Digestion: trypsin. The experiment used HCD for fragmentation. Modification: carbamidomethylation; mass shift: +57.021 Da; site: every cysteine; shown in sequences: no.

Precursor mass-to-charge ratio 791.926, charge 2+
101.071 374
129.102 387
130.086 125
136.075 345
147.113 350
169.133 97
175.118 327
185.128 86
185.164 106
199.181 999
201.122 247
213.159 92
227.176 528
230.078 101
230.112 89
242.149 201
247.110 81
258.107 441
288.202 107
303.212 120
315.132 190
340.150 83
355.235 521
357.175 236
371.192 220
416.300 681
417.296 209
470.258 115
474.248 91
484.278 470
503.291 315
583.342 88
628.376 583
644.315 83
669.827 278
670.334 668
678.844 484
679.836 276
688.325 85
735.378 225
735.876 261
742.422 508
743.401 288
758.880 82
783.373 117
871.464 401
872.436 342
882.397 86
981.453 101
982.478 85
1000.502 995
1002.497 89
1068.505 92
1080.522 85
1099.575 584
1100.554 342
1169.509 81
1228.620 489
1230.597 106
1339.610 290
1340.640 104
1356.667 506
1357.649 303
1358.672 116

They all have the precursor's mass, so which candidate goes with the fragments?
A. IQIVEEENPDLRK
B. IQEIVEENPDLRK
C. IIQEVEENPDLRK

Result: C, IIQEVEENPDLRK.

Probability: 99%
Identified fragments:
147.113 → y(1)
303.212 → y(2)
416.300 → y(3)
628.376 → y(5)
742.422 → y(6)
871.464 → y(7)
1000.502 → y(8)
1099.575 → y(9)
1228.620 → y(10)
1356.667 → y(11)
678.844 → y(11)++
735.378 → y(12)++
227.176 → b(2)
355.235 → b(3)
484.278 → b(4)
583.342 → b(5)
129.102 → y(1)-H2O
130.086 → y(1)-NH3
669.827 → y(11)-H2O++
670.334 → y(11)-NH3++
199.181 → a(2)
230.112 → QE-CO internal
242.149 → IQ internal
258.107 → QE internal
357.175 → QEV internal
371.192 → IQE internal
470.258 → IQEV internal
101.071 → Imm-Q
735.876 → y(12)++ 13C